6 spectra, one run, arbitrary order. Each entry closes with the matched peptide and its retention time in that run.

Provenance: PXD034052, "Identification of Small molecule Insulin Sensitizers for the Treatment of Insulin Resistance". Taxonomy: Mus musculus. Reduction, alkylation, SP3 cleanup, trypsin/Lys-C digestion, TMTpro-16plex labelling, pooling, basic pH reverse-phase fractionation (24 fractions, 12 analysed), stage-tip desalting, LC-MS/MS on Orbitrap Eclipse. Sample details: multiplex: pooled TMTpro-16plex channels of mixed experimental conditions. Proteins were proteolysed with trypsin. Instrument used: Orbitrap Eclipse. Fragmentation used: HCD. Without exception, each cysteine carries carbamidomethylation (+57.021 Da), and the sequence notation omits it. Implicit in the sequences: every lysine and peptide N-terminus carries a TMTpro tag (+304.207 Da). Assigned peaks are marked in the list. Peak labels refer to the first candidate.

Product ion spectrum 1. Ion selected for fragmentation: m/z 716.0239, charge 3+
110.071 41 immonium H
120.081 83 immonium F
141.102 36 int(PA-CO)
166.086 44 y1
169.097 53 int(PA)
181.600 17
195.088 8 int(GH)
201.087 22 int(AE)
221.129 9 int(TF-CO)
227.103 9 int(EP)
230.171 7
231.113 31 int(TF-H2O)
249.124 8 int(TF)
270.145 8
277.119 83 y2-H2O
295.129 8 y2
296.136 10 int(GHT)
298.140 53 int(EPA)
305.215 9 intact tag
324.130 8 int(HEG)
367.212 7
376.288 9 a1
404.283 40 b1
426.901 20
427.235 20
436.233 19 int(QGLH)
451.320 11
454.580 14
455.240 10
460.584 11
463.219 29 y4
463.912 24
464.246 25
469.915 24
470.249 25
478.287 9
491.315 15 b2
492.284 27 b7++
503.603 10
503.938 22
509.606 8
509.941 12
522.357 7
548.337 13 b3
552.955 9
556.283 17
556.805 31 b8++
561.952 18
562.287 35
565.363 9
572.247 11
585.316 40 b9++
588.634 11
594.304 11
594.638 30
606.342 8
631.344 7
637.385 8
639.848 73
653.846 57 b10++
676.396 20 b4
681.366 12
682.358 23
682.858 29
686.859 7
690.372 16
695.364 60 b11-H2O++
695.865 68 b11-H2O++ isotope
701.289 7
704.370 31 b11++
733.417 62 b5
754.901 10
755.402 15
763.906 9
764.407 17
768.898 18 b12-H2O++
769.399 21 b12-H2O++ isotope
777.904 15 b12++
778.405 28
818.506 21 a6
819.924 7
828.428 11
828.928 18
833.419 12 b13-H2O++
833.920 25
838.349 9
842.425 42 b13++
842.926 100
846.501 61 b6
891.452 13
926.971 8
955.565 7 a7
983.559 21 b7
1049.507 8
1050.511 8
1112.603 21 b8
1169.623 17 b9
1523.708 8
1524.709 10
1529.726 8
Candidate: VSGQGLHEGHTFEPAEF [0.99]
Elution time: 22.6 minutes

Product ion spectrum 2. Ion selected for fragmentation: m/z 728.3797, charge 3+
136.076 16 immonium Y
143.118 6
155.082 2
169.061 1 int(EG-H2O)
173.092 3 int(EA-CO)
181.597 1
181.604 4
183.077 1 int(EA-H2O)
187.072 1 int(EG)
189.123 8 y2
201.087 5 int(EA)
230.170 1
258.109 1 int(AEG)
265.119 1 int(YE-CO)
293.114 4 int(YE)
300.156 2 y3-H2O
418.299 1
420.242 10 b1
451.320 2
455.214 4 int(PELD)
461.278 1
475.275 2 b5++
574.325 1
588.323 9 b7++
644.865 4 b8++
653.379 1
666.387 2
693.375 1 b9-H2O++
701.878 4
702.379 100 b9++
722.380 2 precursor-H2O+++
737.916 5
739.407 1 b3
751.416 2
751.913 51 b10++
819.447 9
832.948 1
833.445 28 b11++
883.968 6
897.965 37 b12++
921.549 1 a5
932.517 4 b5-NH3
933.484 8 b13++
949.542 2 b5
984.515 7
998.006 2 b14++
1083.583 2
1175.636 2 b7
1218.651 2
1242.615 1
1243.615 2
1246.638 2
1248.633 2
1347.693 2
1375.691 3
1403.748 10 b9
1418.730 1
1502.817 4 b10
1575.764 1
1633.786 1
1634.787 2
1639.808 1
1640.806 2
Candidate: DYRPIPELDVYEAEGL [0.99]
Elution time: 57.5 minutes

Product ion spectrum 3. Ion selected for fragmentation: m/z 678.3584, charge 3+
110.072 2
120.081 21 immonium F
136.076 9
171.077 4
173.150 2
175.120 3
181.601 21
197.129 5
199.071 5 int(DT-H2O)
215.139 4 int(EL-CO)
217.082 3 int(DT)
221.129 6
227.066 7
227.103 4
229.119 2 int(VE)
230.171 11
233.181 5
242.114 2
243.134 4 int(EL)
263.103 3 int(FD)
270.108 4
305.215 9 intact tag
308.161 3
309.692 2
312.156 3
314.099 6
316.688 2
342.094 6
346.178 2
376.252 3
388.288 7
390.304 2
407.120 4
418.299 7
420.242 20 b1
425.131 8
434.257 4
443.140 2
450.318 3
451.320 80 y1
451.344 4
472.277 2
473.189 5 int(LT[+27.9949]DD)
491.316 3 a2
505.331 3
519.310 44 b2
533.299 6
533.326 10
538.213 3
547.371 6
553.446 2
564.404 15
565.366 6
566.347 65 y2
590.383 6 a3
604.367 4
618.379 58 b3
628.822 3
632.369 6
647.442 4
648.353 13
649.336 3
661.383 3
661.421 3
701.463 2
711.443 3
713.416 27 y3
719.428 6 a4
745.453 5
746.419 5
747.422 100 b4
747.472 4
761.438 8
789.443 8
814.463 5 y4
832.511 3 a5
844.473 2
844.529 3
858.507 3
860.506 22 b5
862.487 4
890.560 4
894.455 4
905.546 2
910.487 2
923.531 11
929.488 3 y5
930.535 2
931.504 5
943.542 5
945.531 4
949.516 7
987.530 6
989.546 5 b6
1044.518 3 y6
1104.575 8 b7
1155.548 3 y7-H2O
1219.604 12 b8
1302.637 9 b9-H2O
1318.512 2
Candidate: DVVELT[+27.9949]DDTFDK [0.90]
Elution time: 55.0 minutes

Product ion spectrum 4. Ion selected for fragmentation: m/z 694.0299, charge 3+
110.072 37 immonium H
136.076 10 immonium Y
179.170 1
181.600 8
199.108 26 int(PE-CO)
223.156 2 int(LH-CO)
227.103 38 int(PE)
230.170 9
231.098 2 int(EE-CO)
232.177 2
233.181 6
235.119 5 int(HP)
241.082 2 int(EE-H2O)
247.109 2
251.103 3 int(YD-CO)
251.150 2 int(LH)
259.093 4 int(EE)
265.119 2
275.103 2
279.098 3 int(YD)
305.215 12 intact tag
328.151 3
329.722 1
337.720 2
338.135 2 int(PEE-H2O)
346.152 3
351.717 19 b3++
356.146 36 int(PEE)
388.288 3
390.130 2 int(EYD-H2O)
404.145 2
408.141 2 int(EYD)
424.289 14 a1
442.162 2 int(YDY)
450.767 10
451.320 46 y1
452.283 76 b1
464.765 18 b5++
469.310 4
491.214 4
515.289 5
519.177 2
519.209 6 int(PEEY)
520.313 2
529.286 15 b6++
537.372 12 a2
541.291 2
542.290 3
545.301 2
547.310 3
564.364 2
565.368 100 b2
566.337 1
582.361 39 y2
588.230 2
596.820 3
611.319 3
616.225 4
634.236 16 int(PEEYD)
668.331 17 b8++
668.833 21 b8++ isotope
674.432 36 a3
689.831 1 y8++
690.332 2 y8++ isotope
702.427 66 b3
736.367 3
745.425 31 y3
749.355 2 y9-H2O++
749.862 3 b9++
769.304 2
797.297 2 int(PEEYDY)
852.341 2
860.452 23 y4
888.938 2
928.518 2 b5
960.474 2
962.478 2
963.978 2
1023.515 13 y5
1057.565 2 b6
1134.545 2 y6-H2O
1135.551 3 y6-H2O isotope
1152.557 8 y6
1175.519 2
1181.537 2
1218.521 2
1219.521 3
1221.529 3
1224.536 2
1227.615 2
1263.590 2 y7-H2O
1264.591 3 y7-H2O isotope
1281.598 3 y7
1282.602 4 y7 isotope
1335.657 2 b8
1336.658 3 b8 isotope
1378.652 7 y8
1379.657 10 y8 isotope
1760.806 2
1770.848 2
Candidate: FLHPEEYDYMK [0.99]
Elution time: 35.1 minutes

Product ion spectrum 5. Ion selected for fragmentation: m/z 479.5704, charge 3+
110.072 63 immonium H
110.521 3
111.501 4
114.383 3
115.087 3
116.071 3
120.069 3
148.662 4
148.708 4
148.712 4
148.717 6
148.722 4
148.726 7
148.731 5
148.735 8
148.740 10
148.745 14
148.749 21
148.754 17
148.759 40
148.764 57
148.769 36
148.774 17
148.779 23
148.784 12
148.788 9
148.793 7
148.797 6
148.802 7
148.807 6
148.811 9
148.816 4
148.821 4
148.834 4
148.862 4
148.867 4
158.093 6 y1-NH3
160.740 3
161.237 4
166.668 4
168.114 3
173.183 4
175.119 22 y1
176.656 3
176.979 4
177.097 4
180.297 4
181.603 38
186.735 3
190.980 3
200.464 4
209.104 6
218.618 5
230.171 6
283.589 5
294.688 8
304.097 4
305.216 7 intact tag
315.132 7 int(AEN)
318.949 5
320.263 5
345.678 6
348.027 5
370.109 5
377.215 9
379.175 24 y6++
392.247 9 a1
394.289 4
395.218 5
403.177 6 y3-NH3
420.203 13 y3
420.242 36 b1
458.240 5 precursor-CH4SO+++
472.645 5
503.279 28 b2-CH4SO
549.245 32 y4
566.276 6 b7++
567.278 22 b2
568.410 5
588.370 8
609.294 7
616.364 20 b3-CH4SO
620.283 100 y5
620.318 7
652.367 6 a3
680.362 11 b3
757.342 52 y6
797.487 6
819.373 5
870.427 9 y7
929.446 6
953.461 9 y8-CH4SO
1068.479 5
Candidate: DM[+15.9949]IHAENMR [0.99]
Elution time: 4.3 minutes

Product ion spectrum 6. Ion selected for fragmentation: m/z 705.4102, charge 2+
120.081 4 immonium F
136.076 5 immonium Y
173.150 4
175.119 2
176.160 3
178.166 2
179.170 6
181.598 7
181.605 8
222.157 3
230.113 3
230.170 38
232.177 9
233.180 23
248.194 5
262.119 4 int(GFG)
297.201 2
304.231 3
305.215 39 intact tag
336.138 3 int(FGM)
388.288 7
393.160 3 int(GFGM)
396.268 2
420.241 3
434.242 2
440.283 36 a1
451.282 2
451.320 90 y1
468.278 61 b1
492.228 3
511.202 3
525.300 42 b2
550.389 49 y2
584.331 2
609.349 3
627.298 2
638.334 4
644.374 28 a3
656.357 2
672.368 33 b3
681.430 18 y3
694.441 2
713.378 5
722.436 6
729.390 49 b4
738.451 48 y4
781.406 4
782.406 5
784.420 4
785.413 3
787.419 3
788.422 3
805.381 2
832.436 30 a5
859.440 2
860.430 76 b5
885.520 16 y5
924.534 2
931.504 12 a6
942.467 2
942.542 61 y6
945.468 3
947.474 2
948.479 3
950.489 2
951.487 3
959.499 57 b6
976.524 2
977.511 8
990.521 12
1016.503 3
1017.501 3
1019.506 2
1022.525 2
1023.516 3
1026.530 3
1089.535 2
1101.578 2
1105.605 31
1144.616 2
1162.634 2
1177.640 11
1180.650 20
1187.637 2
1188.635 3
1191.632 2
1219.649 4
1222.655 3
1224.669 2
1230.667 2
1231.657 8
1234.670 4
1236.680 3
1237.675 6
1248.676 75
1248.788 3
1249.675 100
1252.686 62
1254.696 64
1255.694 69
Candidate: YGFGMVK [0.99]
Elution time: 30.7 minutes